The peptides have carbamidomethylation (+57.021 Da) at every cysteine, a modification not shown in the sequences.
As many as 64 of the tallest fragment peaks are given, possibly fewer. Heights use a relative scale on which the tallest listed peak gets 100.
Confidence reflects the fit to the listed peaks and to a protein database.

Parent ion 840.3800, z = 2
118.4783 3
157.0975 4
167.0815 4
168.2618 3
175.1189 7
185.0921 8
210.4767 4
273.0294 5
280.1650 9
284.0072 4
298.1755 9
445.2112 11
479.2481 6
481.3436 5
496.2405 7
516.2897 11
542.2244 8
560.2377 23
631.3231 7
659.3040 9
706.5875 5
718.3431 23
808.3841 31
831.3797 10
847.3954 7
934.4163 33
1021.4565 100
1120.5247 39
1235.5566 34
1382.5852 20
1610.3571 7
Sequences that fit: {"PSLM[Oxidation]DVSSESDNNIR": "99%"}
Chemical formula: C66H110N20O29S | Source protein: E3 ubiquitin-protein ligase NEDD4-like (NEDD4L, Q96PU5) | Protein positions: 224-238 | Observed mass: 1678.745 Da | Residues the ladder does not order: P1-S2, N12-I14
Explained peaks:
118.4783 3 unassigned
157.0975 4 a2
167.0815 4 b2-H2O
168.2618 3 unassigned
175.1189 7 y1
185.0921 8 b2
210.4767 4 unassigned
273.0294 5 unassigned
280.1650 9 b3-H2O
284.0072 4 unassigned
298.1755 9 b3
445.2112 11 b4
479.2481 6 unassigned
481.3436 5 unassigned
496.2405 7 b5-CH4SO
516.2897 11 y4
542.2244 8 b5-H2O
560.2377 23 b5
631.3231 7 y5
659.3040 9 b6
706.5875 5 unassigned
718.3431 23 y6
808.3841 31 p-CH4SO 2+
831.3797 10 p-H2O 2+
847.3954 7 y7
934.4163 33 y8
1021.4565 100 y9
1120.5247 39 y10
1235.5566 34 y11
1382.5852 20 y12
1610.3571 7 unassigned

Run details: Species: Homo sapiens. The digesting enzyme was trypsin. Which fragmentation method? HCD.